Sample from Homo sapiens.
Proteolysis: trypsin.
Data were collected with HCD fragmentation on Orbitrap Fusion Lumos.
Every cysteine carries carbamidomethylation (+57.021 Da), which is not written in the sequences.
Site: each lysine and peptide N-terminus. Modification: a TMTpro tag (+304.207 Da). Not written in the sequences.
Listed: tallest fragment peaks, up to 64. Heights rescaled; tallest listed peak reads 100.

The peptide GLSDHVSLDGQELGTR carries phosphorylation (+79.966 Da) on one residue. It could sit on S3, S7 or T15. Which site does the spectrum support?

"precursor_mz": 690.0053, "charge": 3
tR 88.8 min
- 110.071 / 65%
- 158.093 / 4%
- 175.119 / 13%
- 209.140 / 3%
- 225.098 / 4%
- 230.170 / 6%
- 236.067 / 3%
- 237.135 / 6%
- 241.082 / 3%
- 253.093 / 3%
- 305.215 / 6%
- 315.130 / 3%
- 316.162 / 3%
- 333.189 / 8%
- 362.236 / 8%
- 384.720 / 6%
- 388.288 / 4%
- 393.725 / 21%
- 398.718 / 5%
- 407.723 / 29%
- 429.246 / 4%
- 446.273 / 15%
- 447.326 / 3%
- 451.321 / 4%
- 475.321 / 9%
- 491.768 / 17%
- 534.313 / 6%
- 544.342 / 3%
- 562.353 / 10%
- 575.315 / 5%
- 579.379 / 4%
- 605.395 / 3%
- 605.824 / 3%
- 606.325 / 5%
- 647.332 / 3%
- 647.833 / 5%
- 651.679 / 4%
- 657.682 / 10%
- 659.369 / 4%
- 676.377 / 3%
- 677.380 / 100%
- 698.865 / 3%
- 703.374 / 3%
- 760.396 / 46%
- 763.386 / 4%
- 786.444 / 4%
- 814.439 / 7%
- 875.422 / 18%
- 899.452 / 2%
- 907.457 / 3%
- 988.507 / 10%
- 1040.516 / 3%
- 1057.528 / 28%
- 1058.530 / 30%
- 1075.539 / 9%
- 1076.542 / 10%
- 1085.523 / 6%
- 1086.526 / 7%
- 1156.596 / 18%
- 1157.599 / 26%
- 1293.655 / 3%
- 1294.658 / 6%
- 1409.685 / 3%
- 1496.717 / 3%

Placement on S7 fits b5^2 at 407.723, b3 at 562.353 and b4 at 677.380; placement on S3 does not. Ion evidence (y4 at 446.273, y7 at 760.396 and y8 at 875.422) fits S7, not T15. So it is S7: GLSDHVS[Phospho]LDGQELGTR.

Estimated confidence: near certain
Peak labels: imm(H) (110.071); y1-NH3 (158.093); y1 (175.119); int. HV-CO (209.140); int. DH-CO (225.098); int. HV (237.135); int. DH (253.093); whole tag (305.215); int. GQE (315.130); y3-NH3 (316.162); y3 (333.189); b1 (362.236); b5-H2O^2 (398.718); b5^2 (407.723); y4-NH3 (429.246); y4 (446.273); a2 (447.326); b2 (475.321); b7-H3PO4^2 (491.768); b3-H2O (544.342); b3 (562.353); y5 (575.315); b9-H3PO4^2 (605.824); y12-H3PO4^2 (647.332); b4-H2O (659.369); b4 (677.380); y6 (703.374); y7 (760.396); a5 (786.444); b5 (814.439); y8 (875.422); y9 (988.507); y10-H3PO4 (1057.528); y10-H3PO4 13C (1058.530); y11-H3PO4 (1156.596); y12-H3PO4 (1293.655)